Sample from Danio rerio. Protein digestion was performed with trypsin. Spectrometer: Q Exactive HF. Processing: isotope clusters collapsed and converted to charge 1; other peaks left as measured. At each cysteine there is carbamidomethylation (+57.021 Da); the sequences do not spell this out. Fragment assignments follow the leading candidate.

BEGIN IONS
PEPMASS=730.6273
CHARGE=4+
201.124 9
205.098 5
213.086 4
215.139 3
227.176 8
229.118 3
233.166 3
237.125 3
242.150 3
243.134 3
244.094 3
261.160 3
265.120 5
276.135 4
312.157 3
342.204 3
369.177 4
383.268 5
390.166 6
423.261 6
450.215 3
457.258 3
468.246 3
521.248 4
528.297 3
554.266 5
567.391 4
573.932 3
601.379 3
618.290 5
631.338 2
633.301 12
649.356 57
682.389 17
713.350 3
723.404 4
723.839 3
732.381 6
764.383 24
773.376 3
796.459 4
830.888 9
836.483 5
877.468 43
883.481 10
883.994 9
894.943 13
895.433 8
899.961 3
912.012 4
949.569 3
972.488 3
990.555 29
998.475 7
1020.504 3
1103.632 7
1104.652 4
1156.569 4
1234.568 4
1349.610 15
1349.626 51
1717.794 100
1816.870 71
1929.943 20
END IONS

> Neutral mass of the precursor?
Using (m/z − 1.00728) × 4, the mass is 2918.480 Da.

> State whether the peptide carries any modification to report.
Nope.

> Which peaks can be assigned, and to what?
y3 = 423.261 | y5 = 649.356 | y6 = 764.383 | y7 = 877.468 | y8 = 990.555 | y9 = 1103.632 | b5 = 633.301 | b8 = 998.475 | b11 = 1349.626 | b12^2 = 723.839 | b13^2 = 773.376 | b14^2 = 830.888 | b14^3 = 554.266 | b15 = 1717.794 | b16 = 1816.870 | b17 = 1929.943 | y5-H2O = 631.338 | y16-H2O^2 = 883.994 | int. LD-CO = 201.124 | int. DP = 213.086 | int. LL = 227.176 | int. LD = 229.118 | int. VDP = 312.157 | int. LID = 342.204 | int. PVDG = 369.177 | int. GVLL = 383.268 | int. PEY = 390.166 | int. PVDGV = 468.246

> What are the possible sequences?
RDFVDHLDHVDPVDGVLLIDPEYLK (almost certain)

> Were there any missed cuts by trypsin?
The peptide has 1, after R1.

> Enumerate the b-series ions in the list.
b5, b8, b11, b12, b13, b14, b15, b16 and b17.